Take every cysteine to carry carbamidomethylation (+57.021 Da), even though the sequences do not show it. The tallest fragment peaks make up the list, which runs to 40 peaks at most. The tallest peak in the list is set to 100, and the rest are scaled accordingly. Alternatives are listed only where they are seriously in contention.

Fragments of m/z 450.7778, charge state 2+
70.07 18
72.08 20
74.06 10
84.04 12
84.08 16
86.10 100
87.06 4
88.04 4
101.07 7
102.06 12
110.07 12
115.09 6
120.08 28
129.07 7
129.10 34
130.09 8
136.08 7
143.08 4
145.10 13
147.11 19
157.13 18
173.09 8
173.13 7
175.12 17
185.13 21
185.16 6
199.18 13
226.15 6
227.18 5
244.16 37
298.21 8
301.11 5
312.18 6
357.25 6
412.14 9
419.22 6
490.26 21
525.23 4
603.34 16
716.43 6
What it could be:
1. LAIIASQGK: 99%
PTMs: none
Chemical formula: C40H73N11O12
Intensity explained: 52%
Bonds covered: 5 of 8
Taxon: Nasonia vitripennis
Measured neutral mass: 899.541 Da
Identified fragments:
ion	m/z
y1	147.11
y4	419.22
y5	490.26
y6	603.34
y7	716.43
b2	185.13
b3	298.21
y1-H2O	129.10
y1-NH3	130.09
a2	157.13
Q-NH3 immonium	84.04
K-NH3 immonium	84.08
L/I immonium	86.10
Q immonium	101.07

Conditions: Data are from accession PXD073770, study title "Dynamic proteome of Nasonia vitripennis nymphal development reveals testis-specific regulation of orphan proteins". Sample organism: Nasonia vitripennis. Enzyme: trypsin. Note that the instrument was Q Exactive HF.